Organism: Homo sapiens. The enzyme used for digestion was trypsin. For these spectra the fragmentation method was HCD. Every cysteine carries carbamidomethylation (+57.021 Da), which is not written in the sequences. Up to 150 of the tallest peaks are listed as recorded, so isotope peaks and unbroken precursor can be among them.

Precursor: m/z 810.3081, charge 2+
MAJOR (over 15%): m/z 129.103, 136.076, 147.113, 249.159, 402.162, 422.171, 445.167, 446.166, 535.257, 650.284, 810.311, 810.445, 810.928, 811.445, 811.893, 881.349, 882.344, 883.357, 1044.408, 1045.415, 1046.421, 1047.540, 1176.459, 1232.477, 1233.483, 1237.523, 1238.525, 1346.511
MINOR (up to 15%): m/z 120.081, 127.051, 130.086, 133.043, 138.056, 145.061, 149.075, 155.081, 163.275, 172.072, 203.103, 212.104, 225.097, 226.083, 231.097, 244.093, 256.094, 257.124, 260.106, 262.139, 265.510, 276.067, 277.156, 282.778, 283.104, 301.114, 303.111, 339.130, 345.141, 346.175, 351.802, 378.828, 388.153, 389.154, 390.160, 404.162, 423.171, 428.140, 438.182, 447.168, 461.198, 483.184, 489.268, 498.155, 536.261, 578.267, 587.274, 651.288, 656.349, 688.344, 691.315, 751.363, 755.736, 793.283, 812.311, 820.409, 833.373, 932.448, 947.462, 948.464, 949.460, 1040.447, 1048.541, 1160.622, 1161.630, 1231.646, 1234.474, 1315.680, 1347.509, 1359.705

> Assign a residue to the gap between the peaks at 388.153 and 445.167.
The difference is 57.014, which corresponds to glycine (G), residue mass 57.021.

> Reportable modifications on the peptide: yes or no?
Yes. Modification(s): carbamylation on the N-terminus.

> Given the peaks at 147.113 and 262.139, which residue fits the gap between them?
Gap 115.026: aspartate (D), residue mass 115.027.

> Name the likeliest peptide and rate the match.
(+43.01)-TENGMYACDLCDK
Estimated probability: 0.99
Other possibilities: none close

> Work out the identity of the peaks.
y1 = 147.113, y2 = 262.139, y3 = 422.171, y4 = 535.257, y5 = 650.284, y7 = 881.349, y8 = 1044.408, y10 = 1232.477, y11 = 1346.511, b1 = 145.061, b3 = 388.153, b4 = 445.167, y1-H2O = 129.103, y1-NH3 = 130.086, y3-H2O = 404.162, b2-H2O = 256.094, b4-NH3 = 428.140, b7-NH3 = 793.283, precursor^2 = 810.311, internal NG = 172.072, internal EN-H2O = 226.083, internal EN = 244.093, internal CD = 276.067, internal ENG-H2O = 283.104, internal ENG = 301.114, internal NGM = 303.111, internal GMYA = 423.171, C(cam) immonium = 133.043, Y immonium = 136.076, b4 M+1 = 446.166, b4 M+2 = 447.168, y4 M+1 = 536.261, y5 M+1 = 651.288, y8 M+1 = 1045.415, y8 M+2 = 1046.421, y10 M+1 = 1233.483, y11 M+1 = 1347.509

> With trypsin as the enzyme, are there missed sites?
Zero.

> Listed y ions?
y1, y2, y3, y4, y5, y7, y8, y10 and y11.